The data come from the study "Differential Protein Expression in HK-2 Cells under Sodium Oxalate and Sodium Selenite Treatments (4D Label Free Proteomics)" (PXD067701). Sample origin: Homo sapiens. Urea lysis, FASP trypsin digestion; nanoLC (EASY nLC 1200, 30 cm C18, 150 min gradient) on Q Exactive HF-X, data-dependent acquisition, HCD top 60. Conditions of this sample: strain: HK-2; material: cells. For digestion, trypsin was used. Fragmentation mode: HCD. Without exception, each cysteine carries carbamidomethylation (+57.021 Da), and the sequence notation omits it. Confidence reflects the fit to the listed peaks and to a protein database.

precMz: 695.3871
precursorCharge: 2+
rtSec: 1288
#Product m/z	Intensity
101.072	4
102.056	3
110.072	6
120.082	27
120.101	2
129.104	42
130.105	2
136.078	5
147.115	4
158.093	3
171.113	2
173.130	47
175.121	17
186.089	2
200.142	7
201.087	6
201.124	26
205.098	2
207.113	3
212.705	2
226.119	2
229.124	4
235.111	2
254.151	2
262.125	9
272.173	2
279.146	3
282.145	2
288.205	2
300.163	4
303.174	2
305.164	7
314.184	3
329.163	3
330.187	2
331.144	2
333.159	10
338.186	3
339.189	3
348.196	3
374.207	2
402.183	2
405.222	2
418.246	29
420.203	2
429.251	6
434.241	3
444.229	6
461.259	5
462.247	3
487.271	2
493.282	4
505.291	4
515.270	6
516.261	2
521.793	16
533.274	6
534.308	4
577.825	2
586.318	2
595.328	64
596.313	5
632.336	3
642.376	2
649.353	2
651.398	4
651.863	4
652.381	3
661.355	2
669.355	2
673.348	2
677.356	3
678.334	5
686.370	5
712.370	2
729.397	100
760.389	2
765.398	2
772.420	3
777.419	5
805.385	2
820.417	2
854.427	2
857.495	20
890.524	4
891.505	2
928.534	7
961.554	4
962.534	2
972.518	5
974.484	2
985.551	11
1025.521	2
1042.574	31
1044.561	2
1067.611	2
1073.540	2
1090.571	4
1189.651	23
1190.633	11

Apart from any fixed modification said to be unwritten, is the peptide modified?
None to report.

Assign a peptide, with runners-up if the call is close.
SIFGGAKPVDTAAR, 99%

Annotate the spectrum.
120.082 Imm-F, 158.093 y1-NH3, 173.130 a2, 175.121 y1, 186.089 internal-GGA, 200.142 internal-AK, 201.124 b2, 205.098 internal-FG, 300.163 y3-NH3, 314.184 internal-GGAK, 330.187 b3-H2O, 333.159 internal-FGGA, 348.196 b3, 405.222 b4, 418.246 y4, 429.251 b9^2, 434.241 a5, 444.229 b5-H2O, 462.247 b5, 493.282 y10^2, 515.270 b6-H2O, 521.793 y11^2, 533.274 b6, 586.318 y12-H2O^2, 595.328 y12^2, 632.336 y6, 651.863 y13^2, 686.370 prec-H2O^2, 712.370 y7-NH3, 729.397 y7, 857.495 b9, 928.534 y9, 972.518 b10, 985.551 y10, 1042.574 y11, 1189.651 y12